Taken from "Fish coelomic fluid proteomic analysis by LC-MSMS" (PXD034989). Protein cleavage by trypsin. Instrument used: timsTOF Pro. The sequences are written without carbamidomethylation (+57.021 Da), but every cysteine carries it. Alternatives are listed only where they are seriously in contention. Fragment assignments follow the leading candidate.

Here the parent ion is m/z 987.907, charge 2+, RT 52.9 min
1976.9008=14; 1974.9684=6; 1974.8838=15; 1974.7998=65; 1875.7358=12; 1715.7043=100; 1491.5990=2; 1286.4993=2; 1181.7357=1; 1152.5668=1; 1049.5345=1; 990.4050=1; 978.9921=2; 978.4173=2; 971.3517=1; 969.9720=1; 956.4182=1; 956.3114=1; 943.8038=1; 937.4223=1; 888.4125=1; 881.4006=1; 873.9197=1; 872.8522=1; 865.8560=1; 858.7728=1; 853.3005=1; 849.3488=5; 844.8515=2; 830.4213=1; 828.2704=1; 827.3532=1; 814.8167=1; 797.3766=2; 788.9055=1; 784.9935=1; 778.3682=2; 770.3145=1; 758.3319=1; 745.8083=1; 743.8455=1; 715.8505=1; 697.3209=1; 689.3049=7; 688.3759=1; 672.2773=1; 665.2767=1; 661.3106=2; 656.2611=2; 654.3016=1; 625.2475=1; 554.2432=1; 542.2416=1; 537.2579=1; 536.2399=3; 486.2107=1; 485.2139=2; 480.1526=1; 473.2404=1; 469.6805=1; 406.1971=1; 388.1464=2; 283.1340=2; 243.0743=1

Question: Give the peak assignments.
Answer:
485.2139,b4
536.2399,y4
542.2416,b5
661.3106,a6
665.2767,y5
672.2773,b6-NH3
689.3049,b6
745.8083,y12++
758.3319,b7-H2O
778.3682,y6
849.3488,y14-H2O++
1286.4993,y10
1715.7043,y14
1875.7358,y15
1974.7998,p

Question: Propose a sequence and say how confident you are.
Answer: VCPQGFSCCTLEMEEK, 0.99

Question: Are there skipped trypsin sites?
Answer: No, none.